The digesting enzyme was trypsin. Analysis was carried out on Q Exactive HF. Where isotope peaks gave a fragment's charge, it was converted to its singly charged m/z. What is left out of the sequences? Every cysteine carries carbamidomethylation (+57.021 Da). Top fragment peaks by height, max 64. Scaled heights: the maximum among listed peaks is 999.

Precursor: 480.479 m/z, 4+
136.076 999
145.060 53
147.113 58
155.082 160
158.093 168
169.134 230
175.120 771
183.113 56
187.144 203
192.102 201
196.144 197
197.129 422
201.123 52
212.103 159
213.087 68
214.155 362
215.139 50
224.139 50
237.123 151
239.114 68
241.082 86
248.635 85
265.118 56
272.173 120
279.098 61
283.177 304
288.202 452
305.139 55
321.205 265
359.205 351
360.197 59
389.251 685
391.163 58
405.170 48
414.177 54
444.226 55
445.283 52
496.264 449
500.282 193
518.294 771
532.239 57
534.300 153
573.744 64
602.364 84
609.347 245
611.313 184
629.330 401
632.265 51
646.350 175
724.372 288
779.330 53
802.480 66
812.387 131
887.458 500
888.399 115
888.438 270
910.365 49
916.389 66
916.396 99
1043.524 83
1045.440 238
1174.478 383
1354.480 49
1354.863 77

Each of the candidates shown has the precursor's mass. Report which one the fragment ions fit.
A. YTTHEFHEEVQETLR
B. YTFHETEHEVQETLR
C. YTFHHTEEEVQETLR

Which one? A, YTTHEFHEEVQETLR. Match counts for b and y ions: 11 for A, 9 for B and 9 for C.

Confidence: 99%
Peak assignments: 136.08 imm Y | 158.09 y1-NH3 | 175.12 y1 | 187.14 int TL-CO | 197.13 int TL-H2O | 215.14 int TL | 237.12 a2 | 239.11 int TH | 265.12 b2 | 288.20 y2 | 389.25 y3 | 414.18 int HEF | 500.28 y4-H2O | 518.29 y4 | 629.33 y5-NH3 | 632.27 b5 | 646.35 y5 | 779.33 b6 | 888.40 a7 | 916.40 b7 | 1045.44 b8 | 1174.48 b9